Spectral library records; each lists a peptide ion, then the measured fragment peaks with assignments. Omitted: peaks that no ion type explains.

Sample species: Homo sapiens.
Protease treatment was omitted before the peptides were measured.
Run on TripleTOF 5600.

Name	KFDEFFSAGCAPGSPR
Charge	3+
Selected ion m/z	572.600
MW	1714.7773
 mass/charge    abundance          ion
--------------------------------------
     120.083          250       imm(F)
     257.145          439       y(5)++
     416.222          155        y(4)+
     513.281          999        y(5)+
     584.313          234        y(6)+
     602.253          156      b(11)++
     649.295          161    b(5)-H2O+
     667.317          104        b(5)+
     687.335          101        y(7)+
     744.340          229        y(8)+
     814.367          208        b(6)+
     883.402          109    b(7)-H2O+
     901.412          125        b(7)+
     972.460          110        b(8)+
    1029.472          129        b(9)+
    1132.476          236       b(10)+
//
Confidence: secure

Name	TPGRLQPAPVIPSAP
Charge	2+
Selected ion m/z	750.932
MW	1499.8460
 mass/charge    abundance          ion
--------------------------------------
     187.105          210        y(2)+
     256.128          422        b(3)+
     371.193          414        y(4)+
     653.378           84        b(6)+
     693.396           90      b(14)++
     804.422           87    b(8)-NH3+
     821.467          280        b(8)+
     989.589          161       a(10)+
    1017.581           98       b(10)+
    1130.665          999       b(11)+
//
Confidence: secure